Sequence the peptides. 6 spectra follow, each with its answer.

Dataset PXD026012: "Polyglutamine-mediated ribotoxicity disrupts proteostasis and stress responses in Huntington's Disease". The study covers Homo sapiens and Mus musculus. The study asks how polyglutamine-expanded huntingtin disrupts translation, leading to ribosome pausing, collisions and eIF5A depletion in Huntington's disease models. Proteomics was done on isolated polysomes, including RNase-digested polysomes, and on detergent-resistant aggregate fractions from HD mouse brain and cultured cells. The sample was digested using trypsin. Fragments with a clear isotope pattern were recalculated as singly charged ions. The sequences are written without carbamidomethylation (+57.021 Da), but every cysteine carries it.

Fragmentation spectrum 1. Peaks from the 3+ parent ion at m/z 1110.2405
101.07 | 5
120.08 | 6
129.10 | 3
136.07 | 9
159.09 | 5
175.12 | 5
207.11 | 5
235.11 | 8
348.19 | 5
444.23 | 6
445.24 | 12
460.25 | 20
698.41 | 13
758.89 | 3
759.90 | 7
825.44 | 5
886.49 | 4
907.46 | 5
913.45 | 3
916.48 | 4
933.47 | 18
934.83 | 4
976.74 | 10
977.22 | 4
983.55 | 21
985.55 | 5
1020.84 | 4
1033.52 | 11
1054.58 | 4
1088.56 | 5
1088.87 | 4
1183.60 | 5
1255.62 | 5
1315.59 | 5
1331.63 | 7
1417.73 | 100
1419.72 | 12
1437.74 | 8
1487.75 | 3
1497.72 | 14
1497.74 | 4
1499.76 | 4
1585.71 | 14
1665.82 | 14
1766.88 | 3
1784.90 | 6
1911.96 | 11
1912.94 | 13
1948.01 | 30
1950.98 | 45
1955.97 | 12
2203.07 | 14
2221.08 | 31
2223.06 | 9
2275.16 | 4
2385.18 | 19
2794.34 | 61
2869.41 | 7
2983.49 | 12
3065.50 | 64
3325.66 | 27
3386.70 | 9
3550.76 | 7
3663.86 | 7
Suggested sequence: LLQEALEAEERGGTPAFVPSSLSSQASLPTSR
Match confidence: 0.90
Other contenders: n/a
Modifications: none
Chemical formula: C143H234N40O51
Matched intensity: 26%
Cleavages seen: 8 of 31
Peaks accounted for:
101.07: immonium Q
120.08: immonium F
175.12: y1
460.25: y4
758.89: y15²⁺
907.46: y18-H2O²⁺
916.48: y18²⁺
1033.52: y10
1183.60: b23-NH3²⁺
1417.73: y14
1487.75: y29²⁺
1497.74: b14
1499.76: y15-NH3
1665.82: b16
1911.96: b18
2869.41: b28

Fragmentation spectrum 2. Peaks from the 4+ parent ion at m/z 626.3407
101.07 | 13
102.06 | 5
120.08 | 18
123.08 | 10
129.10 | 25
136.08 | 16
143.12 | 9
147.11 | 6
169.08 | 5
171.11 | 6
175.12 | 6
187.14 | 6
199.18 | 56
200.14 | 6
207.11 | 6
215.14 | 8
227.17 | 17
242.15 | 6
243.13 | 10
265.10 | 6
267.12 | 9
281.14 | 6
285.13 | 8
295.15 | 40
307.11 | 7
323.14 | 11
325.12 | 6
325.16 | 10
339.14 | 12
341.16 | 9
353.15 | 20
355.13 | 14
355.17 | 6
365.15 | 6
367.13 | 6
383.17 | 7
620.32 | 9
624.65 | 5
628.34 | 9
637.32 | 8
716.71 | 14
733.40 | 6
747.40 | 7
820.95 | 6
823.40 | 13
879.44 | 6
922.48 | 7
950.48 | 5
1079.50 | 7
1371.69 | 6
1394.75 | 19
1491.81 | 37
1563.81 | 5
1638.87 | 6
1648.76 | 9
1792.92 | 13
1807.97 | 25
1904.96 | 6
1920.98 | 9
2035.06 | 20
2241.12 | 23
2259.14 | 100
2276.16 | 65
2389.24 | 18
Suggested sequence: LIQNIQNGKENSIKVWSDFLR
Match confidence: 0.99
Other contenders: n/a
Modifications: none
Chemical formula: C112H180N32O33
Matched intensity: 41%
Cleavages seen: 9 of 20
Peaks accounted for:
101.07: immonium Q
102.06: immonium E
120.08: immonium F
175.12: y1
199.18: a2
227.17: b2
637.32: y5
716.71: y18³⁺
823.40: y6
922.48: y7
1792.92: y15
1920.98: y16
2259.14: y19-NH3
2276.16: y19
2389.24: y20

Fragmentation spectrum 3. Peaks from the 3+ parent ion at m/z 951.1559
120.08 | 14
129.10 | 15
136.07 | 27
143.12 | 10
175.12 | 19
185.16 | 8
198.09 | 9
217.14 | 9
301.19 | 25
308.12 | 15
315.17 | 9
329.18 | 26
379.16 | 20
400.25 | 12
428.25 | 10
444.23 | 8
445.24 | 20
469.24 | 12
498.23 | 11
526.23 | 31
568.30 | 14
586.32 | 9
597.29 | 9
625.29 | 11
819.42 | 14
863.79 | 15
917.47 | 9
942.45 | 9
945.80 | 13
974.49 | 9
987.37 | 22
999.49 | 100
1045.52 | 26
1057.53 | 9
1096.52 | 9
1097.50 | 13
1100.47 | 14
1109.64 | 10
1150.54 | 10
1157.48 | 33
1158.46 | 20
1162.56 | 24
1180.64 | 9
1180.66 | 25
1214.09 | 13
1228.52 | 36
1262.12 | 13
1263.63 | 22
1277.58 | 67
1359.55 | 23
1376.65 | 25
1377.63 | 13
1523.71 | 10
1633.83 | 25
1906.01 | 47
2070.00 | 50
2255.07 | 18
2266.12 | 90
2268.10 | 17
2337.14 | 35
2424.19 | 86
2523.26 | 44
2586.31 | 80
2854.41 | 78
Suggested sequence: GTGIVSAPVPKKLLMMAGIDDCYTSAR
Match confidence: 0.90
Other contenders: n/a
Modifications: only the fixed ones
Chemical formula: C123H207N33O38S3
Matched intensity: 41%
Cleavages seen: 13 of 26
Peaks accounted for:
136.07: immonium Y
175.12: y1
198.09: b3-H2O
301.19: a4
329.18: b4
379.16: y6²⁺
400.25: a5
428.25: b5
568.30: b7-H2O
586.32: b7
597.29: y5
987.37: y8
1100.47: y9
1157.48: y10
1228.52: y11
1262.12: y23²⁺
1359.55: y12
2070.00: y18
2266.12: y20
2337.14: y21
2424.19: y22
2523.26: y23

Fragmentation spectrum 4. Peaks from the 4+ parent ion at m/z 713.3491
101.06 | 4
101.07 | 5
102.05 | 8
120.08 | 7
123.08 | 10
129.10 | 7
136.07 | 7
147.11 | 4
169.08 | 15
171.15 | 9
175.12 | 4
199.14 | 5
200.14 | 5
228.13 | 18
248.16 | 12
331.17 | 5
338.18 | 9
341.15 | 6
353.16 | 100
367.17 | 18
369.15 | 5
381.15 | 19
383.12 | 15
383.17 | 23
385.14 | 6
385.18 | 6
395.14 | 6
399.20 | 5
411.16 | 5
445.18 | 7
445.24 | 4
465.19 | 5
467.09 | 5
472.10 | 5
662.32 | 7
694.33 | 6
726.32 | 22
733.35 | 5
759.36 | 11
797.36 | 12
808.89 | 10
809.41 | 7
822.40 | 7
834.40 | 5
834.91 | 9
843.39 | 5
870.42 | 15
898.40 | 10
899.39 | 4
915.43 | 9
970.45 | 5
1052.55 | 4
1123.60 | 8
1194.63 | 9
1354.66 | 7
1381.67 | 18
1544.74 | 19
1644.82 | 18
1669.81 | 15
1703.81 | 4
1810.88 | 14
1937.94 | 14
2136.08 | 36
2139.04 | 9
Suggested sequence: VVHKAFVEVNEEGTEAAAATAGM[Oxidation]M[Oxidation]TVR
Match confidence: 0.90
Other contenders: n/a
Modifications: oxidation on M23 and oxidation on M24
Chemical formula: C120H196N34O42S2
Matched intensity: 21%
Cleavages seen: 9 of 26
Peaks accounted for:
102.05: immonium E
120.08: immonium F
171.15: a2
175.12: y1
199.14: b2
228.13: b6³⁺
662.32: y6-CH4SO
726.32: y6
797.36: y7
834.40: y8-CH4SO
834.91: b15²⁺
870.42: b16²⁺
898.40: y8
1810.88: b17

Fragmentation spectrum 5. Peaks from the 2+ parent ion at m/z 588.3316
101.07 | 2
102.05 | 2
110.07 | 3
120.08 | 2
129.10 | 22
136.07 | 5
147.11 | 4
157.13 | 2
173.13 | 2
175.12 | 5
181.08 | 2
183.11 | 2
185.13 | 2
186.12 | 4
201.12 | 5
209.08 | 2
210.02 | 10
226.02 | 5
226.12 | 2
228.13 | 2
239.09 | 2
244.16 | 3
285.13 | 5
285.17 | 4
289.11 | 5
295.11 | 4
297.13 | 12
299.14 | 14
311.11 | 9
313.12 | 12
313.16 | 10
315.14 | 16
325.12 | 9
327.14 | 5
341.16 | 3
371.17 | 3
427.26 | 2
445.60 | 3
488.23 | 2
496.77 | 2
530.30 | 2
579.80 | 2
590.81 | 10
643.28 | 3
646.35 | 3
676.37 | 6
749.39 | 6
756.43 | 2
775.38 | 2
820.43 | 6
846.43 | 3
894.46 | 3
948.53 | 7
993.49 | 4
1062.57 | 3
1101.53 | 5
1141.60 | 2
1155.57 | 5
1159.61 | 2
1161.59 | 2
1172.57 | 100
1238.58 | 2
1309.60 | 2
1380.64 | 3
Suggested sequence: LNKASINM[Oxidation]LR
Match confidence: 0.90
Other contenders: n/a
Modifications: oxidation on M8
Chemical formula: C49H90N16O15S
Matched intensity: 8%
Cleavages seen: 5 of 9
Peaks accounted for:
175.12: y1
228.13: b2
427.26: b4
749.39: y6
756.43: y7-CH4SO
820.43: y7
948.53: y8
1062.57: y9

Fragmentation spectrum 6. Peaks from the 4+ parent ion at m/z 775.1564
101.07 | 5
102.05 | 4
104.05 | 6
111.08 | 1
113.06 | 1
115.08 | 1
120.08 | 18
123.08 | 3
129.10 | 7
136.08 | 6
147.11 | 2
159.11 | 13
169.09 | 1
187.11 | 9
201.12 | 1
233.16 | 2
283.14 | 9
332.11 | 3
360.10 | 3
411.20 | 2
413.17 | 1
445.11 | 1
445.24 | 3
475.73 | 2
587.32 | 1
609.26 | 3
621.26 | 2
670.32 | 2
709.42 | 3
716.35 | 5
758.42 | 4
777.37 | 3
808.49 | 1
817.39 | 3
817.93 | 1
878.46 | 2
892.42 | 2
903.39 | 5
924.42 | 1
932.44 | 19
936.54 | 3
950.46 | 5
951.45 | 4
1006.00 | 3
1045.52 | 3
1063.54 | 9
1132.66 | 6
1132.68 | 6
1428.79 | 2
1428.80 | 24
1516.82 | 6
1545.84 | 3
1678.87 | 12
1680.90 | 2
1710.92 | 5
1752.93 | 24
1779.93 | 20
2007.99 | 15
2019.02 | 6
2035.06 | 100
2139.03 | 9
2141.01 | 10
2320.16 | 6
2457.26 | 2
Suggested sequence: NKSGSLEFSIPGQPNDFFPVQVSFISKK
Match confidence: 0.90
Other contenders: n/a
Modifications: none
Chemical formula: C143H217N35O42
Matched intensity: 57%
Cleavages seen: 11 of 27
Peaks accounted for:
101.07: immonium Q
102.05: immonium E
120.08: immonium F
129.10: y1-H2O
147.11: y1
159.11: y4³⁺
187.11: internal-VS
201.12: internal-SL
283.14: internal-PGQ
445.24: internal-FSIP
475.73: b9²⁺
587.32: b6
609.26: internal-PGQPND
709.42: y6
716.35: b7
808.49: y7
932.44: b9-H2O
936.54: y8
950.46: b9
1045.52: b10-H2O
1063.54: b10
1132.68: y10
1752.93: y15
2035.06: y18